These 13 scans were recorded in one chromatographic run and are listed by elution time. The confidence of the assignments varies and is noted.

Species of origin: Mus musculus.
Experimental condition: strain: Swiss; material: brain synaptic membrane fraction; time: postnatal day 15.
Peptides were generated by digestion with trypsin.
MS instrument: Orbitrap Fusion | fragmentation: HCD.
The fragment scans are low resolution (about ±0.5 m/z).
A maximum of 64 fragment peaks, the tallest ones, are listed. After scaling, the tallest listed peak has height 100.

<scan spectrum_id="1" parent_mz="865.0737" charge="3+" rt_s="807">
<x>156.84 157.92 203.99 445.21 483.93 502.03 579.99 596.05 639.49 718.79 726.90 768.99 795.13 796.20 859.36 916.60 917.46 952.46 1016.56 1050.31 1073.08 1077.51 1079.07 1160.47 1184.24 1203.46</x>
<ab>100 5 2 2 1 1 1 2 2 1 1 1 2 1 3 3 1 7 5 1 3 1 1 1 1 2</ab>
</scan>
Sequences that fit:
- TSSSSLQADQANNNAPGPRPGSGSHR - weak, 55%
- something unlisted - weak, 45%
Precursor neutral mass: 2592.199 Da
Assignments: y2++ (156.84); y16++ (795.13); y18++ (916.60)

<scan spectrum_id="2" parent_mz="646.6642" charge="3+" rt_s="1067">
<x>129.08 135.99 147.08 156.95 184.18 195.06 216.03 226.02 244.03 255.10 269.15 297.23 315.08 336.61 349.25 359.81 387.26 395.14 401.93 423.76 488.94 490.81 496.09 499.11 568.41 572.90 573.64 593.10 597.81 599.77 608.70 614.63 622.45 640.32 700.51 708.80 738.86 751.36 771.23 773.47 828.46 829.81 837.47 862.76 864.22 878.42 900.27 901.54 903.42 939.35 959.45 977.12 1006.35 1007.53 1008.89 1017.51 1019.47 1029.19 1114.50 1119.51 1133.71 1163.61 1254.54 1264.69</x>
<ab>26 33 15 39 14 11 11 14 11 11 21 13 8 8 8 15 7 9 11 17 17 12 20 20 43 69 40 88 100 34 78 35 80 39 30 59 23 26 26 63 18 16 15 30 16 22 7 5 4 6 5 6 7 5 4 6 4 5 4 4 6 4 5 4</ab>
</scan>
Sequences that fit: unknown
Precursor neutral mass: 1936.971 Da

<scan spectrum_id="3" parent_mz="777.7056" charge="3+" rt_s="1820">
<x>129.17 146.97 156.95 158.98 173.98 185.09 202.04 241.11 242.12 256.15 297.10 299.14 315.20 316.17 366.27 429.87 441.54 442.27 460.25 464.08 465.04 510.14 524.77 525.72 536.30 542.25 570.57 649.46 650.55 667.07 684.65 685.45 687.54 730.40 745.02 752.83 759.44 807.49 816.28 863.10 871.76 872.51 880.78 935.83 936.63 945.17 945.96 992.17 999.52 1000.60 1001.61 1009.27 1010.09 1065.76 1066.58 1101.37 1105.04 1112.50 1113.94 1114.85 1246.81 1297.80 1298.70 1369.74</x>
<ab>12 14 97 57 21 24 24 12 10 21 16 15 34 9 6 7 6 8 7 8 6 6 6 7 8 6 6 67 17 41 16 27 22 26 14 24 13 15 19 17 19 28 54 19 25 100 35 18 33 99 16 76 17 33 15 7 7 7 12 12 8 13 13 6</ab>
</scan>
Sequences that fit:
- NSLQEQQEEEEEARKNLEK - very strong, 99%
Bonds covered: 8 of 18
Precursor neutral mass: 2330.095 Da
Assignments: y1+ (146.97); y7++ (429.87); y12++ (752.83); y13++ (816.28); y14++ (880.78); y15++ (945.17); y16++ (1009.27); y17++ (1065.76); b2+ (202.04); b3+ (315.20); y1-H2O+ (129.17); y13-H2O++ (807.49); b2-NH3+ (185.09); b3-H2O+ (297.10); a2+ (173.98)

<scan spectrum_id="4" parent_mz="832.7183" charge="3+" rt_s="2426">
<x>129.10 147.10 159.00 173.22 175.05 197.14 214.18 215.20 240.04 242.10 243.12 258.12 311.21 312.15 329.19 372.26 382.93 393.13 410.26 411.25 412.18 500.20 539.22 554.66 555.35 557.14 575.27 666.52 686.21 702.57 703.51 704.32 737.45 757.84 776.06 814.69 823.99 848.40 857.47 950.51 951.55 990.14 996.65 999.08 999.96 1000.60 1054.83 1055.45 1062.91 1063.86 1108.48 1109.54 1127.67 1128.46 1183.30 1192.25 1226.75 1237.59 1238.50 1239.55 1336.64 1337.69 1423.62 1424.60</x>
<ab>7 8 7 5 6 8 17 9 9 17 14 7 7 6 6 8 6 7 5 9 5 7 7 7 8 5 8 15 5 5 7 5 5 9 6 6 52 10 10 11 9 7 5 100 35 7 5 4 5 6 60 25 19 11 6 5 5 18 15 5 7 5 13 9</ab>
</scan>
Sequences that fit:
- LEEQPGEQAPRELAEDEPSTDR - very strong, 99%
Bonds covered: 11 of 21
Precursor neutral mass: 2495.133 Da
Assignments: y1+ (175.05); y4++ (240.04); y5+ (575.27); y7++ (410.26); y13++ (757.84); y15++ (857.47); y17++ (950.51); y18++ (999.08); y18+++ (666.52); y19++ (1062.91); y20++ (1127.67); y21++ (1192.25); b3+ (372.26); b4+ (500.20); y15-H2O++ (848.40); y18-H2O++ (990.14)

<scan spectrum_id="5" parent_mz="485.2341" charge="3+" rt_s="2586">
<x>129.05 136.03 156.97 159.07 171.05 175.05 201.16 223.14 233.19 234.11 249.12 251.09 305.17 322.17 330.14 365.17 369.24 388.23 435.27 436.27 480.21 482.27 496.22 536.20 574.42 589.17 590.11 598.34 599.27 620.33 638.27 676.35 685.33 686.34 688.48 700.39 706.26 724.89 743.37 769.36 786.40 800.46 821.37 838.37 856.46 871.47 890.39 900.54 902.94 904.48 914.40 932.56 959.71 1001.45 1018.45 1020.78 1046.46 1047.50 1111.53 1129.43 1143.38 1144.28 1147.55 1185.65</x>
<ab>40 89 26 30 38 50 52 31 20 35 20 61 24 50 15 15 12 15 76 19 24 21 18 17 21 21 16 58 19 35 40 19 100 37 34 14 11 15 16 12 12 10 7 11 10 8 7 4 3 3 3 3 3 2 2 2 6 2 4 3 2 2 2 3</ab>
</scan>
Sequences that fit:
- IHNGESMSYLFR - very strong, 99%
Bonds covered: 8 of 11
Precursor neutral mass: 1452.680 Da
Assignments: y1+ (175.05); y2+ (322.17); y3+ (435.27); y4+ (598.34); y5+ (685.33); b2+ (251.09); b3+ (365.17); b6+ (638.27); b7+ (769.36); b8+ (856.46); y2-NH3+ (305.17); y9-H2O++ (536.20); b2-H2O+ (233.19); b8-H2O+ (838.37); b9-H2O+ (1001.45); a2+ (223.14); imm(Y) (136.03); y3+ isotope (436.27); y4+ isotope (599.27); y5+ isotope (686.34)

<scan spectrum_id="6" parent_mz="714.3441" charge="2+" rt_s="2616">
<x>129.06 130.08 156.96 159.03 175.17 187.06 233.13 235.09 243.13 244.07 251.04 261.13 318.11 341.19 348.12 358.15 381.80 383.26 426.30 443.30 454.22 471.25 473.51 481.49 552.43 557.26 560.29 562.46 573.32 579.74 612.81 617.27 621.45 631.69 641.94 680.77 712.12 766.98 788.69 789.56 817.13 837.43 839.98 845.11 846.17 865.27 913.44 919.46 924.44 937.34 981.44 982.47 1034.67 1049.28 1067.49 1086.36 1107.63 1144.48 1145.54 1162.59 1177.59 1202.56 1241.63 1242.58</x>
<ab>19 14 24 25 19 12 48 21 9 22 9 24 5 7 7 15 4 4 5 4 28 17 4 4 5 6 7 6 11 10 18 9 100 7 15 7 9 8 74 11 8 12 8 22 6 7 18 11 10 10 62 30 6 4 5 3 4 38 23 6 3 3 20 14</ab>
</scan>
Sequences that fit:
- SVPYGSEEYLQR - strong, 90%
Bonds covered: 6 of 11
Precursor neutral mass: 1426.674 Da
Assignments: y1+ (175.17); y6+ (837.43); y7+ (924.44); y8+ (981.44); y9+ (1144.48); y10+ (1241.63); y10++ (621.45); b2+ (187.06); b10-H2O+ (1107.63); a2+ (159.03); y8+ isotope (982.47); y9+ isotope (1145.54); y10+ isotope (1242.58)

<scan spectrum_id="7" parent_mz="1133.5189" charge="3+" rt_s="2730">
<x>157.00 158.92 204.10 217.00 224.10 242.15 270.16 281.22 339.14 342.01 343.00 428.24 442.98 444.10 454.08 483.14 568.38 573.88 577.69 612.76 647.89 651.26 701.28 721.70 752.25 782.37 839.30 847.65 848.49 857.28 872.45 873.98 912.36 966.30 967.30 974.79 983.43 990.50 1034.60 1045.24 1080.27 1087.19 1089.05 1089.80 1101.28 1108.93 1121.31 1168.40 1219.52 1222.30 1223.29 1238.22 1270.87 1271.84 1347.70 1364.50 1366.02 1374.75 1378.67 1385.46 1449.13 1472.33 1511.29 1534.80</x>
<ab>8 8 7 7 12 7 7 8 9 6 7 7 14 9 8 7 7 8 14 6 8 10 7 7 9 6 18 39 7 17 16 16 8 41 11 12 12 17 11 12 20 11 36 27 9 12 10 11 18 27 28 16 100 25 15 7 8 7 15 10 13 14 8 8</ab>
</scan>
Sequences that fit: none found
Precursor neutral mass: 3397.535 Da

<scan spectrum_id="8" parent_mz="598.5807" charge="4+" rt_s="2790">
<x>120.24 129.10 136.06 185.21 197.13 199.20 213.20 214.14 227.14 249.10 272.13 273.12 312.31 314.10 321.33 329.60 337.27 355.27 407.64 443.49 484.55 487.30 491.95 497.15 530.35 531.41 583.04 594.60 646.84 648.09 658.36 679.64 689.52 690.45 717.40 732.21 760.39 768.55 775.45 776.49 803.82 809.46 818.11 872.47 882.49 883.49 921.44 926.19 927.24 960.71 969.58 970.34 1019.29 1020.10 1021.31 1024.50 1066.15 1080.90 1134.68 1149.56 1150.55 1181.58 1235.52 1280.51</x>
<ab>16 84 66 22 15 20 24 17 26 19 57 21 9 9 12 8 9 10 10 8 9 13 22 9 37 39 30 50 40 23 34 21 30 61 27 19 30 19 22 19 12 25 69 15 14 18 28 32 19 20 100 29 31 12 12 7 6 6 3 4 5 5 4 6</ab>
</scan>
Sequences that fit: no reliable match
Precursor neutral mass: 2390.294 Da

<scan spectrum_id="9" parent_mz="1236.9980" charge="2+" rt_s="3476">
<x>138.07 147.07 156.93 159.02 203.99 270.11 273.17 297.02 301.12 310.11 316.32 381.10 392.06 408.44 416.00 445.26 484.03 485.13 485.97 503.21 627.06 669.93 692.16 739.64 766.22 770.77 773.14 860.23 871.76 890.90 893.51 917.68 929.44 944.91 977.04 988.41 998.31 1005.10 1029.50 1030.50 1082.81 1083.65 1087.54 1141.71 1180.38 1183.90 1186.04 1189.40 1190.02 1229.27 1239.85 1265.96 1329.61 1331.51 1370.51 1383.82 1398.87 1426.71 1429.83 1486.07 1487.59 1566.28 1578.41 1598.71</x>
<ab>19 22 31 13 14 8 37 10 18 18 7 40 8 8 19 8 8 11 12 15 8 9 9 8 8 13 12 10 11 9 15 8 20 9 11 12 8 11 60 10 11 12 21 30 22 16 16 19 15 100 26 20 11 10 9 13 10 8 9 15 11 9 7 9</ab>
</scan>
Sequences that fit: no reliable match
Precursor neutral mass: 2471.981 Da

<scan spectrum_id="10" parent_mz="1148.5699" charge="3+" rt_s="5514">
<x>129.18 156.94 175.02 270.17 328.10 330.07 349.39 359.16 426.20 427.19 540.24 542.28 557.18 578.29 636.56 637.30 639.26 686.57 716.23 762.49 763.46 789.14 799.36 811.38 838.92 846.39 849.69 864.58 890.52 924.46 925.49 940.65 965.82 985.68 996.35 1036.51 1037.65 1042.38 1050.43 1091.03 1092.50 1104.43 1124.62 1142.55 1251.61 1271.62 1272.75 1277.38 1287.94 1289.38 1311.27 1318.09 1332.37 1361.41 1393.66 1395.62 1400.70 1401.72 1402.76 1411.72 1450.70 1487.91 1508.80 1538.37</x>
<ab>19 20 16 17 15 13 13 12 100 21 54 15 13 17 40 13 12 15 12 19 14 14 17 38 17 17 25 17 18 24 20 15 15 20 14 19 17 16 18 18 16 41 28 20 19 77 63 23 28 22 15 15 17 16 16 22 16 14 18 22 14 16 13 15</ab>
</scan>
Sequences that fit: unknown
Precursor neutral mass: 3442.688 Da

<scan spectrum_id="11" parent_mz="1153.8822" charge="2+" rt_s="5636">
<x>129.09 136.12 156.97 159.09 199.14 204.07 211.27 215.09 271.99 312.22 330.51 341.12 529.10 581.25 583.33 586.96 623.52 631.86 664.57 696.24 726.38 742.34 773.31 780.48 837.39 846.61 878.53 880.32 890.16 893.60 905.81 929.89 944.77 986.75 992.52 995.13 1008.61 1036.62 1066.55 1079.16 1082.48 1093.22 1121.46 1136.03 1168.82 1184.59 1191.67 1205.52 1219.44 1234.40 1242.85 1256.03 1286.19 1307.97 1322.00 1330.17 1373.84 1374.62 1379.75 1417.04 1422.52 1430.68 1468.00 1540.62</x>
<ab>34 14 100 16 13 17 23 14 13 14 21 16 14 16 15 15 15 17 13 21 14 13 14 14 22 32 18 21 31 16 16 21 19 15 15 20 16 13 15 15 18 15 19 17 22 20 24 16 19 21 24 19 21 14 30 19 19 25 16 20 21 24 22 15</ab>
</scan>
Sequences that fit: none found
Precursor neutral mass: 2305.750 Da

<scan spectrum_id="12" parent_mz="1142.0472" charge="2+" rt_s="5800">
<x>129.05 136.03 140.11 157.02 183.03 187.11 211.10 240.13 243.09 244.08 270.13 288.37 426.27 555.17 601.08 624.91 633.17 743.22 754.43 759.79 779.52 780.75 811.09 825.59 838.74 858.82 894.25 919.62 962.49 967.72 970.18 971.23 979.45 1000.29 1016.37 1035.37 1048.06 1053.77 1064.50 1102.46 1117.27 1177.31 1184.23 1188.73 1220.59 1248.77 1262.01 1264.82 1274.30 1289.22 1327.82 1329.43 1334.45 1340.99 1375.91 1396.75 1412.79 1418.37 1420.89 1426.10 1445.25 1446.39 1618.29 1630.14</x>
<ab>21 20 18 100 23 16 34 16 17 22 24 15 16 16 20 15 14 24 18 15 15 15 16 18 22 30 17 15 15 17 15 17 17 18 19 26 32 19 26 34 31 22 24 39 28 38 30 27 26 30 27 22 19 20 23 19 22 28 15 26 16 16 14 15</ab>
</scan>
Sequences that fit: no reliable match
Precursor neutral mass: 2282.080 Da

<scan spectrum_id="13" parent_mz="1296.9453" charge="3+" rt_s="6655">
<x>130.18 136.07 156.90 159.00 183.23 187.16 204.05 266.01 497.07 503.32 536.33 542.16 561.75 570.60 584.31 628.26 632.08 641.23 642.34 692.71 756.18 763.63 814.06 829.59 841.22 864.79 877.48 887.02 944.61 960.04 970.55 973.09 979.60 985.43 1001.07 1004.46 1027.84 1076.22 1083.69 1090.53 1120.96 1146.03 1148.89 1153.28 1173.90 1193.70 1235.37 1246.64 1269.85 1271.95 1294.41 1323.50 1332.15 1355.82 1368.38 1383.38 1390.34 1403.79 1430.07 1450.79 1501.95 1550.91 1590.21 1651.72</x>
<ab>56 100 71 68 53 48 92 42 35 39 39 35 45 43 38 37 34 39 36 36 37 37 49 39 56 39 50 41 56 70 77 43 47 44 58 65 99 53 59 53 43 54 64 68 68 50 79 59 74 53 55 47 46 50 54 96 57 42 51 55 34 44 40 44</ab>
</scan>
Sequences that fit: unassigned
Precursor neutral mass: 3887.814 Da